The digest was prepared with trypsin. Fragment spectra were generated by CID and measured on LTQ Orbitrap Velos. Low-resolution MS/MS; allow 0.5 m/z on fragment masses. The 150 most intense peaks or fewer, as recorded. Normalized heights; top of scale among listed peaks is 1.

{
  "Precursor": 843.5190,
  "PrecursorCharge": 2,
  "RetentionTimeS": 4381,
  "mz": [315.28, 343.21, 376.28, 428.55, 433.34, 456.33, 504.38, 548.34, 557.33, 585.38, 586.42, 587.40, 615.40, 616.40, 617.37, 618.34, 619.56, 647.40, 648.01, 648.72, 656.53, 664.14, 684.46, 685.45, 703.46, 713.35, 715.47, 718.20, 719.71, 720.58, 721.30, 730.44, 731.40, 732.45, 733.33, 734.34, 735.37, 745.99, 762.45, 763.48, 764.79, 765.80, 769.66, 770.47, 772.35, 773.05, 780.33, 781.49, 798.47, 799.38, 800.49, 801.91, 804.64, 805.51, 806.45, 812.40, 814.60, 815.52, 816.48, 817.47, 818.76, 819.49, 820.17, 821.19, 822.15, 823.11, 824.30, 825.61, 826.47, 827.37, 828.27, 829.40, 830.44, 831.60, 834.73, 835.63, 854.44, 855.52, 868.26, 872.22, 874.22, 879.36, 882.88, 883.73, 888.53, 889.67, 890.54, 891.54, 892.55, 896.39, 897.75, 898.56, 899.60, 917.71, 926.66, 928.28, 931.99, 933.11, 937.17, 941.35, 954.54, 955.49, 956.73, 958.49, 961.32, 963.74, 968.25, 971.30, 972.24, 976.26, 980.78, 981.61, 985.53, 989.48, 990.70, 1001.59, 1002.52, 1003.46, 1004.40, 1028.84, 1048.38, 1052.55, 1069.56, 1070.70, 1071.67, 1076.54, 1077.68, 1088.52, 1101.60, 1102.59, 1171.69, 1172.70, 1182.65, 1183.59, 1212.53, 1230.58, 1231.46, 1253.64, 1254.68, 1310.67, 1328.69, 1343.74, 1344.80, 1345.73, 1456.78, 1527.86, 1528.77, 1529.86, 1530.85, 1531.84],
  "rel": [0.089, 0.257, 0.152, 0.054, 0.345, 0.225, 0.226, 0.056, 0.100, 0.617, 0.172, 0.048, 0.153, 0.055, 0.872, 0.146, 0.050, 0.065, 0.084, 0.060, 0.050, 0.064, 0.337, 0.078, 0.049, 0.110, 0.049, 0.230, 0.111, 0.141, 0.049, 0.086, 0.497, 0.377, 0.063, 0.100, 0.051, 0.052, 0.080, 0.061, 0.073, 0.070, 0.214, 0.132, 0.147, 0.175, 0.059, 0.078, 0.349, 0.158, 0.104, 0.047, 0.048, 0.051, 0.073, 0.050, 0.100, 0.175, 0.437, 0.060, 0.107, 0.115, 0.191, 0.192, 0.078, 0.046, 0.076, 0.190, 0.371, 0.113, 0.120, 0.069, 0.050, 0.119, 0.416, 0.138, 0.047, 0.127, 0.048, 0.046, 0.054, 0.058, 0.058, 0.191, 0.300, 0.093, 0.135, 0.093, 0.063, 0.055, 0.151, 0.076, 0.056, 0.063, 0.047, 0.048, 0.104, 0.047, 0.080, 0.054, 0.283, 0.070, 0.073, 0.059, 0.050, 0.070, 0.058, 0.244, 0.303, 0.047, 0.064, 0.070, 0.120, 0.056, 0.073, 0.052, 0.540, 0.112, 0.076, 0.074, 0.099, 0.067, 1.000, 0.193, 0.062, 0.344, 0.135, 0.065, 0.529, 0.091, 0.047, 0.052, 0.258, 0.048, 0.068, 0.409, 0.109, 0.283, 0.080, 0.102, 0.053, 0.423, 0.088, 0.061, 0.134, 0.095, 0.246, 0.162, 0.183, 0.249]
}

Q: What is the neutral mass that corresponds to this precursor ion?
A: 1685.023 Da, from (m/z − 1.00728) × 2.

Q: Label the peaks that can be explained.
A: 376.28 y1, 433.34 y2, 504.38 y3, 617.37 y4, 732.45 y5, 831.60 y6, 888.53 y7, 1002.52 y8, 1101.60 y9, 1230.58 y10, 1343.74 y11, 343.21 b1, 456.33 b2, 585.38 b3, 684.46 b4, 798.47 b5, 855.52 b6, 954.54 b7, 1069.56 b8, 1182.65 b9, 1253.64 b10, 1310.67 b11, 715.47 y5-NH3, 985.53 y8-NH3, 781.49 b5-NH3, 1052.55 b8-NH3, 315.28 a1, 557.33 a3, 834.73 precursor-H2O++, 586.42 b3 13C, 618.34 y4 13C, 685.45 b4 13C, 733.33 y5 13C, 799.38 b5 13C, 889.67 y7 13C, 955.49 b7 13C, 1003.46 y8 13C, 1070.70 b8 13C, 1102.59 y9 13C, 1183.59 b9 13C, 1231.46 y10 13C, 1254.68 b10 13C, 1344.80 y11 13C

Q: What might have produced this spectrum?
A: (+229.16)-LIEVNGVDLAGK(+229.16)
Posterior probability: 0.99

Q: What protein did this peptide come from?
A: Partitioning defective 3 homolog (Pard3, Q99NH2), residues 511 to 522.